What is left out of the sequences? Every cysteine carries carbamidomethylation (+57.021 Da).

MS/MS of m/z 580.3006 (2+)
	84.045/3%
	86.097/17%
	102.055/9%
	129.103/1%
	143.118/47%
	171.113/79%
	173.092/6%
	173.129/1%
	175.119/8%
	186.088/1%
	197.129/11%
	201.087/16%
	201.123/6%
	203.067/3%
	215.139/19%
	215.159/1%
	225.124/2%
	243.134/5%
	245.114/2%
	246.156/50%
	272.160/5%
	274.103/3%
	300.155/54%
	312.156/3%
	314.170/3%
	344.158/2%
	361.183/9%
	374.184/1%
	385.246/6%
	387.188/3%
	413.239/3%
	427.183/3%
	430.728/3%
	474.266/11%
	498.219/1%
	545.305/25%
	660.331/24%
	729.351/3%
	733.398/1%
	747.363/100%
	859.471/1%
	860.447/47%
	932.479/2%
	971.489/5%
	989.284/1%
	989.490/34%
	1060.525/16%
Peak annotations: 175.119 = y1+, 660.331 = y6+, 747.363 = y7+, 374.184 = y7++, 860.447 = y8+, 430.728 = y8++, 989.490 = y9+, 1060.525 = y10+, 171.113 = b2+, 300.155 = b3+, 413.239 = b4+, 729.351 = y7-H2O+, 143.118 = a2+, 272.160 = a3+, 385.246 = a4+, 173.092 = internal AE-CO, 173.129 = internal IS-CO, 201.087 = internal AE, 201.123 = internal IS, 215.139 = internal EI-CO, 225.124 = internal EI-H2O, 243.134 = internal EI, 314.170 = internal AEI, 387.188 = internal EISG, 84.045 = imm E-H2O, 86.097 = imm L/I, 102.055 = imm E
Proposed peptide: VAEISGALDER
How sure: 99%
Close rivals: n/a
PTMs: none
Calculated mass: 1158.5881 Da
Error: -1.2 ppm
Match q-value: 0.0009
Order taken from the database: G6-E10

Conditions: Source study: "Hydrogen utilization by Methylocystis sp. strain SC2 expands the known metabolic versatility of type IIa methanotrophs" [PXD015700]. Biological source: Methylocystis hydrogenophila. Conditions of this sample: strain: SC2; material: cells. The peptides result from digestion with trypsin. The spectra were recorded on Q Exactive.